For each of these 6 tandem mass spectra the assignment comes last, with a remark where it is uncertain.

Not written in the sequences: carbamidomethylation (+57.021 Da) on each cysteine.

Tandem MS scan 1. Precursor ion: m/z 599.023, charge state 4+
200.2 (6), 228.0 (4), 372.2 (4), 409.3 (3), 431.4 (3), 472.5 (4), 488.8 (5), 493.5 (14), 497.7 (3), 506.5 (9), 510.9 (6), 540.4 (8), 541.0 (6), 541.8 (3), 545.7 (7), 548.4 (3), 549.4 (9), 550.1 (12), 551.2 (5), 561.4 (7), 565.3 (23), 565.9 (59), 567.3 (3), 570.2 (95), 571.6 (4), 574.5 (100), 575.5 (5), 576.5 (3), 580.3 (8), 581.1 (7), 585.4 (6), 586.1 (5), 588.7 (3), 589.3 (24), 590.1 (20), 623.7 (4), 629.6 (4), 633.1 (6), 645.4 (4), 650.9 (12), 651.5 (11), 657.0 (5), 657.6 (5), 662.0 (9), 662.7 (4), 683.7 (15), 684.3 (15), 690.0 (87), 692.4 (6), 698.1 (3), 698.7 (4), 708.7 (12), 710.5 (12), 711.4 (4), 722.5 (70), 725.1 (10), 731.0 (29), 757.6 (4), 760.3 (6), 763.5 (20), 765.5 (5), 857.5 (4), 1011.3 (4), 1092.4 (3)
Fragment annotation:
- 857.5: y_7
- 493.5: y_8++ +K
- 650.9: y_11++ +ISD
- 708.7: y_12++ +D
- 662.0: y_17+++
- 722.5: y_18+++ +T(ph)
- 409.3: b_3 +NLT(ph)
- 1092.4: b_9
- 690.0: y_18-H3PO4+++
- 565.3: b_5-H3PO4
- 200.2: a_2
- 574.5: prec-H3PO4++++
Best match: NLT(ph)S(ph)SSLNDISDKPEKDQLK with an M+1 precursor (doubtful) or NLTS(ph)S(ph)SLNDISDKPEKDQLK with an M+1 precursor (doubtful) or NLT(ph)SSS(ph)LNDISDKPEKDQLK with an M+1 precursor (doubtful) or NLT(ph)SS(ph)SLNDISDKPEKDQLK with an M+1 precursor (doubtful)
Observed mass: 2392.063 Da (M+1 peak)

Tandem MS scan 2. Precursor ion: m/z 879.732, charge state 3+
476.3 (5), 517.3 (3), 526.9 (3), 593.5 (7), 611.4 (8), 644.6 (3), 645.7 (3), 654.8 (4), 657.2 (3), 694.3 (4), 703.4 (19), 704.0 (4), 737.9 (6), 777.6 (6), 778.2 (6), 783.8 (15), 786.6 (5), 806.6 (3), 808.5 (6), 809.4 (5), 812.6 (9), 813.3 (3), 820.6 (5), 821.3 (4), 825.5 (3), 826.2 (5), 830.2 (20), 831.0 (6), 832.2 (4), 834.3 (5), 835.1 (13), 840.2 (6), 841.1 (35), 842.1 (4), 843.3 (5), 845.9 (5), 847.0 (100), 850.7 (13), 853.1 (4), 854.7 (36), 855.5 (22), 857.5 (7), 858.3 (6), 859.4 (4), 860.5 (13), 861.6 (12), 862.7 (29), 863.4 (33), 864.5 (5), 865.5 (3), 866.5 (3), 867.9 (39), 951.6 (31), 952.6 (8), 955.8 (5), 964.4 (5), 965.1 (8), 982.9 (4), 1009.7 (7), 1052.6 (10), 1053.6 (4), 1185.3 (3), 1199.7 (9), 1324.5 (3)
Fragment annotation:
- 517.3: y_4
- 854.7: y_7 +AHE
- 951.6: y_8 +P
- 1052.6: y_9 +T
- 526.9: y_9++
- 1199.7: y_10 +F
- 657.2: y_11++ +I
- 808.5: y_14++ +SSE
- 812.6: y_21+++
- 611.4: b_6-H3PO4 or y_16+++
- 847.0: prec-H3PO4+++
- 952.6: y_8 13C
- 1053.6: y_9 13C
Best match: NSS(ph)PRSPTNSSEIFTPAHEENVR with an M+1 precursor (doubtful) or NSSPRS(ph)PTNSSEIFTPAHEENVR with an M+1 precursor (doubtful) or NS(ph)SPRSPTNSSEIFTPAHEENVR with an M+1 precursor (doubtful)
Observed mass: 2636.174 Da (M+1 peak)

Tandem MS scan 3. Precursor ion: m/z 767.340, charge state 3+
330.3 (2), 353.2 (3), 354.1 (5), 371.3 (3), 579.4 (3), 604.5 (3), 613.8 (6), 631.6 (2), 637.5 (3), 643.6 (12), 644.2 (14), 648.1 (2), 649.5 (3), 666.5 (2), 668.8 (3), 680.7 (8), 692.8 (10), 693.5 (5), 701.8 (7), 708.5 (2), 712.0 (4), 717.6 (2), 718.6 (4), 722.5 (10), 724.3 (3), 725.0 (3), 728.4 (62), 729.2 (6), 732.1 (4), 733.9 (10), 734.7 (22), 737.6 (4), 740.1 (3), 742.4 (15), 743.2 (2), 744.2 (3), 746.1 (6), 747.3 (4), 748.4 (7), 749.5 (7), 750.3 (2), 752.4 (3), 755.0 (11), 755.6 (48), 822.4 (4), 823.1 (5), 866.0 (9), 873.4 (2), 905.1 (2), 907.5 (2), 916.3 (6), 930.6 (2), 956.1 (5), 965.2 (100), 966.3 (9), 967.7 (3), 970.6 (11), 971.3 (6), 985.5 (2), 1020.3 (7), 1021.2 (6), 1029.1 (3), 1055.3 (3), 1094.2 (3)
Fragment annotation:
- 755.6: y_6
- 971.3: y_8 +SE
- 613.8: y_11++ +PAS
- 692.8: y_13++ +SA
- 742.4: y_14++ +V
- 822.4: y_15++ +C
- 866.0: y_16++ +S
- 965.2: y_18++ +PT
- 873.4: y_8-H3PO4
- 643.6: y_18+++ or y_13-H3PO4++
- 734.7: prec-H3PO4+++
Best match: QNQPTSCVSAPASSETSRS(ph)PK with an M+1 precursor (leaning) or QNQPTSCVSAPASSETS(ph)RSPK with an M+1 precursor (doubtful) or QNQPTSCVSAPASS(ph)ETSRSPK with an M+1 precursor (doubtful) or QNQPTSCVSAPASSET(ph)SRSPK with an M+1 precursor (doubtful)
Observed mass: 2298.998 Da (M+1 peak)

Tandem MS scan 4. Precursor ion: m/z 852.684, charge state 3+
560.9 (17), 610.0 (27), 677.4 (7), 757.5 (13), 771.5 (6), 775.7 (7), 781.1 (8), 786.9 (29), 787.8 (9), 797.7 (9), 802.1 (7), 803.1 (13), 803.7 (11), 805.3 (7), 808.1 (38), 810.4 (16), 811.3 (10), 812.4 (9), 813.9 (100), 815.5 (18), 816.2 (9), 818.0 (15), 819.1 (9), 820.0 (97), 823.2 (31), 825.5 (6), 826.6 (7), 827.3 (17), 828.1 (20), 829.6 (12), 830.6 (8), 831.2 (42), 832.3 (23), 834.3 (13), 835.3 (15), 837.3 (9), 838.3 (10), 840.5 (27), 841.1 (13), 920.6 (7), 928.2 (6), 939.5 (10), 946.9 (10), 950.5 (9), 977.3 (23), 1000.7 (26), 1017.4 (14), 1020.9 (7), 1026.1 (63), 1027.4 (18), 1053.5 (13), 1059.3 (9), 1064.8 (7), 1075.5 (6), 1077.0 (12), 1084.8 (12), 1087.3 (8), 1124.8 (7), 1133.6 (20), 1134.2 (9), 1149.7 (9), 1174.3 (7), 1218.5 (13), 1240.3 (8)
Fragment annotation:
- 677.4: y_5
- 840.5: y_6 +Y
- 1218.5: y_10
- 610.0: y_10++
- 1026.1: y_17++
- 1133.6: y_19++ +NT
- 786.9: y_13-H3PO4++
- 810.4: b_7-H2O
- 977.3: y_16++ or y_17-H3PO4++
- 820.0: prec-H3PO4+++
- 811.3: b_7-H2O 13C
Best match: CENTPLIGRES(ph)PPPSYTS(ph)SM(ox)R with an M+1 precursor (doubtful) or CENTPLIGRES(ph)PPPSYTSS(ph)M(ox)R with an M+1 precursor (doubtful) or CENTPLIGRES(ph)PPPSYT(ph)SSM(ox)R with an M+1 precursor (doubtful) or CENTPLIGRES(ph)PPPSY(ph)TSSM(ox)R with an M+1 precursor (doubtful)
Observed mass: 2555.030 Da (M+1 peak)

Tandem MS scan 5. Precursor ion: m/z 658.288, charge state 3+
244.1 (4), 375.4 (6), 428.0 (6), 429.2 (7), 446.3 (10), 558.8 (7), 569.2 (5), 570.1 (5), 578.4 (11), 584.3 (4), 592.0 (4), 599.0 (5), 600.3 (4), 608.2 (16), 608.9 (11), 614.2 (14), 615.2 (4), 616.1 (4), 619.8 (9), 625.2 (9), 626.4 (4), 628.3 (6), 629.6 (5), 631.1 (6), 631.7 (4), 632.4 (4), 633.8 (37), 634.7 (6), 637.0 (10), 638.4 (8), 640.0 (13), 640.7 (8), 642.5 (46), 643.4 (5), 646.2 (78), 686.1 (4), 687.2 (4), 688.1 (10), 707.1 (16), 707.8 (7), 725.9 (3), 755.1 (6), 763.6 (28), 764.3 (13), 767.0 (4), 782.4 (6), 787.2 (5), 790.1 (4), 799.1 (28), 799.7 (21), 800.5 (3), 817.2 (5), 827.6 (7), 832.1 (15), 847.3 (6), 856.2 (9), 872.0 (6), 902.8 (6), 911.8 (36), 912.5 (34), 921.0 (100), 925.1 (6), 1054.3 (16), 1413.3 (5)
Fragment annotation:
- 446.3: y_4
- 688.1: y_6 +EL
- 817.2: y_7 +E
- 600.3: b_6
- 687.2: b_7 +S
- 925.1: b_9 +S(ph)A
- 1054.3: b_10 +E
- 578.4: b_11++ +T
- 642.5: b_12++ +E
- 1413.3: b_13 +E
- 707.1: b_13++
- 763.6: b_14++ +L
- 799.7: b_15++ +A
- 856.2: b_16++ +N
- 921.0: b_17++ +E
- 569.2: b_11-H2O++
- 633.8: b_12-H2O++
- 847.3: b_16-H2O++
- 872.0: b_17-H3PO4++
- 911.8: b_17-H2O++
- 625.2: prec-H3PO4+++
Best match: ITVNGDSS(ph)AETEELANEI with an M+1 precursor (leaning) or ITVNGDS(ph)SAETEELANEI with an M+1 precursor (doubtful)
Observed mass: 1971.842 Da (M+1 peak)

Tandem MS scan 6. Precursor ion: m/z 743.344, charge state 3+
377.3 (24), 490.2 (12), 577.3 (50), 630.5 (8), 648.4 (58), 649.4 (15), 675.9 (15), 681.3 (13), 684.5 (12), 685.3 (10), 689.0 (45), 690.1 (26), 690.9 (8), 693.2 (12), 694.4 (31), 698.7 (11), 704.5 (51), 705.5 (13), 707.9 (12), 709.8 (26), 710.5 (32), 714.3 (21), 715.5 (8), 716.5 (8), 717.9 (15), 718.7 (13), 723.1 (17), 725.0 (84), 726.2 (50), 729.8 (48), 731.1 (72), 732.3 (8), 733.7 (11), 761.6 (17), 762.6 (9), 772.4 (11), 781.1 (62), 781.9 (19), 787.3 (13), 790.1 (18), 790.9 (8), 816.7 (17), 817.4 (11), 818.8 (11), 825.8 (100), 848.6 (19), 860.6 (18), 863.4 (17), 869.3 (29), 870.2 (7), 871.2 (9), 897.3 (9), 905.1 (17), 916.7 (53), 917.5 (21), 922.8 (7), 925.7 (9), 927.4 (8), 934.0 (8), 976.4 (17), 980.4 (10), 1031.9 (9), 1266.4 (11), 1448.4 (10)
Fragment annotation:
- 377.3: y_3 +TEK
- 490.2: y_4 +L
- 577.3: y_5 +S
- 648.4: y_6 +A
- 761.6: y_7 +L
- 848.6: y_8 +S
- 787.3: y_15++
- 871.2: y_16++ +S(ph)
- 1266.4: b_13
- 733.7: b_15++ +LS
- 825.8: b_17++ +LA
- 976.4: b_20++ +SLT
- 630.5: y_6-H2O
- 934.0: y_18-H2O++
- 725.0: b_15-H2O++
- 860.6: b_18-H2O++
- 927.4: b_20-H3PO4++
- 710.5: prec-H3PO4+++
- 649.4: y_6 13C
- 762.6: y_7 13C
Best match: GSPTGSS(ph)PNNASELSLASLTEK with an M+1 precursor (tentative) or GS(ph)PTGSSPNNASELSLASLTEK with an M+1 precursor (doubtful) or GSPTGS(ph)SPNNASELSLASLTEK with an M+1 precursor (doubtful)
Observed mass: 2227.010 Da (M+1 peak)

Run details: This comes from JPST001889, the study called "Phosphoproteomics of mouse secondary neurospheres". The biological source of the sample is Mus musculus. The study asks whether chitinase-like protein 3 (CHIL3), secreted by endothelial colony-forming cells, acts as a niche factor for neural stem cells. Mouse secondary neurospheres were cultured with recombinant CHIL3 or with control medium plus FGF-2 and EGF for 3 or 7 days, and their phosphoproteomes were compared by label-free nanoLC-MS/MS. Protease used: trypsin. The experiment used LTQ Orbitrap as its mass spectrometer. Fragment tolerance: 0.5 m/z.